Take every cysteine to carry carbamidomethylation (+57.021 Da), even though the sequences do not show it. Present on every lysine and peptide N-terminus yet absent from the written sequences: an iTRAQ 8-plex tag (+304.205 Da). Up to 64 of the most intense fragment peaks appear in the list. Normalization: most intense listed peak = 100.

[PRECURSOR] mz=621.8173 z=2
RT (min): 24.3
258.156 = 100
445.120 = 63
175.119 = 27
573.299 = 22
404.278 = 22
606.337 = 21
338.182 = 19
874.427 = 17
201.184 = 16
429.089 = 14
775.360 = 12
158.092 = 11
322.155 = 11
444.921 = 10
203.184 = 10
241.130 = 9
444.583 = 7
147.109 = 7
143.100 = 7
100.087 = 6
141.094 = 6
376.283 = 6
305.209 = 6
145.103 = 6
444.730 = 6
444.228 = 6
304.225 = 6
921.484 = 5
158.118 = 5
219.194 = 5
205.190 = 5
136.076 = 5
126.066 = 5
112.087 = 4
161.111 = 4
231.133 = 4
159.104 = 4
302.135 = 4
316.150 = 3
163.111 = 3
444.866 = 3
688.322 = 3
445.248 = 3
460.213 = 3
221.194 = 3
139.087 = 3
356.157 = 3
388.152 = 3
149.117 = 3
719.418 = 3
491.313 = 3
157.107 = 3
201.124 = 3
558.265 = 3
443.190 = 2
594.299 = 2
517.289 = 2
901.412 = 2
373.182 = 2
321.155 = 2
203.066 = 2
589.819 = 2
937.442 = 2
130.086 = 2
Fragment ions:
- 175.119: y(1)
- 322.155: y(2)
- 404.278: b(1)
- 491.313: b(2)
- 606.337: b(3)
- 719.418: b(4)
- 921.484: b(6)
- 157.107: y(1)-H2O
- 158.092: y(1)-NH3
- 258.156: y(2)-CH4SO
- 373.182: y(3)-CH4SO
- 460.213: y(4)-CH4SO
- 573.299: y(5)-CH4SO
- 688.322: y(6)-CH4SO
- 775.360: y(7)-CH4SO
- 376.283: a(1)
- 589.819: p-CH4SO^2+
- 112.087: immonium R-NH3
- 305.209: cleaved tag
Candidate: VSDLSDM[+15.9949]R
Match confidence: 99%
Mods: oxidation on M7
Chemical formula: C43[13C]7H87N14[15N]O19S
Theoretical neutral mass: 1241.6229 Da
Error: -2.3 ppm
Share of listed intensity explained: 47%
Cleavages seen: 6 of 7
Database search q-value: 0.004
Source protein: RB1-inducible coiled-coil protein 1 (Rb1cc1, D3ZHK4)
Observed mass: 1241.620 Da

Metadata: The sample under study is from Rattus rattus. Sample conditions: material: INS-1E insulinoma cells; strain: INS-1E. Proteins were proteolysed with trypsin. Precursors were fragmented using HCD; instrument: LTQ Orbitrap Velos.